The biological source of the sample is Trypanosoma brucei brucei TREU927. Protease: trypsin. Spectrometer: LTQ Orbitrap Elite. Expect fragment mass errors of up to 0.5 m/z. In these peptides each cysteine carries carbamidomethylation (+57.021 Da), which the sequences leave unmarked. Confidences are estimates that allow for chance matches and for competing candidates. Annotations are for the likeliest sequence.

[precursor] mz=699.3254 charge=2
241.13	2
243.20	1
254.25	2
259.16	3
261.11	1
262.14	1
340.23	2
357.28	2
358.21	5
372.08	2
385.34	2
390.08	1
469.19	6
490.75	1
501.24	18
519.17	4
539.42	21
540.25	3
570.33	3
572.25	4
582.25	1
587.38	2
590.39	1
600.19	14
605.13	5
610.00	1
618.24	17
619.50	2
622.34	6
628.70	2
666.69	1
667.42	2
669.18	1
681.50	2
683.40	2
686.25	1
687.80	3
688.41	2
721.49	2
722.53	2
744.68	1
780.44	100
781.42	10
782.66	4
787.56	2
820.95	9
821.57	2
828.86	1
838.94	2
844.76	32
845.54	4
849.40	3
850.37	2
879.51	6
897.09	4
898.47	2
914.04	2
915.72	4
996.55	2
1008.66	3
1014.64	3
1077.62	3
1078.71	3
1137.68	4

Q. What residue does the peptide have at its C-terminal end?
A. Arginine, written R.

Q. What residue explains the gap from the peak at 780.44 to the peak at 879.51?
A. The peaks are 99.07 apart, matching valine (V) with residue mass 99.07.

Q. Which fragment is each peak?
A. {"469.19": "y_3 +YMR", "570.33": "y_4 +T", "780.44": "y_6 +PL", "879.51": "y_7 +V", "1008.66": "y_8 +E", "1137.68": "y_9 +E", "519.17": "b_4", "618.24": "b_5 +V", "372.08": "b_3-H2O", "501.24": "b_4-H2O", "600.19": "b_5-H2O", "781.42": "y_6 isotope"}

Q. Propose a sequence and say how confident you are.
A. EMEEVPLTYMR - confident